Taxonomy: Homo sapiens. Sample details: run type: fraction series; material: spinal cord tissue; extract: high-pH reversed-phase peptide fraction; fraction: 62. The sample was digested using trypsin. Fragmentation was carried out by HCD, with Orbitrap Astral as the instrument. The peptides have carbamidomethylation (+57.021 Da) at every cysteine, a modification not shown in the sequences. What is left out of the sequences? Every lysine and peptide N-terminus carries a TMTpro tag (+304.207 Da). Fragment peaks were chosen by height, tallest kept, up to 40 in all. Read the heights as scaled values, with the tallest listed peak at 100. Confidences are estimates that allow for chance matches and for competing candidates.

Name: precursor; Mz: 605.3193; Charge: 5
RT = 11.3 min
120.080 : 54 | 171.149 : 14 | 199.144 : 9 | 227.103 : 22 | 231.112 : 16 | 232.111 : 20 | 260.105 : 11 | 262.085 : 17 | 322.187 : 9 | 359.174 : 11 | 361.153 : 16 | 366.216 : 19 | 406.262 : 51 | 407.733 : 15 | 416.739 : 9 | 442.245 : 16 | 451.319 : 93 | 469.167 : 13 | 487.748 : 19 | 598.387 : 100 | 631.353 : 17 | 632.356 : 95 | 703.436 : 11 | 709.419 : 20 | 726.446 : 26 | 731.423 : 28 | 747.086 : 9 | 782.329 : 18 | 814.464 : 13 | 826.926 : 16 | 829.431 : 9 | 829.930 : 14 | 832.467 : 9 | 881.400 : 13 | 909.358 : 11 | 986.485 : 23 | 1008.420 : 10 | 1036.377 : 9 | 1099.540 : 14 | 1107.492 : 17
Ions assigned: imm. F at 120.08, int VV-CO at 171.15, int VV at 199.14, int PE at 227.10, int CV-CO at 232.11, int CV at 260.11, int TC at 262.09, int CVV at 359.17, int VTC at 361.15, b_1 at 406.26, y_1 at 451.32, int SHED at 469.17, y_2 at 598.39, b_3 at 632.36, y_3-NH3 at 709.42, y_3 at 726.45, b_4 at 731.42, b_5-H2O at 814.46, b_5 at 832.47, b_15^2 at 986.49, b_17^2 at 1099.54
Candidate peptides:
1) TPEVTCVVVDVSHEDPEVQFK (strong)
PTMs: only the fixed ones | Formula: C121[13C]14H214N28[15N]4O43S | Theoretical neutral mass: 3021.5614 Da | Precursor error: -0.4 ppm | Protein: Immunoglobulin heavy constant gamma 3 (IGHG3, P01860) | Protein positions: 186-206 | Organism: Homo sapiens | Observed mass: 3021.560 Da | Residues the ladder does not order: P2-E3, C6-D15, P16-E17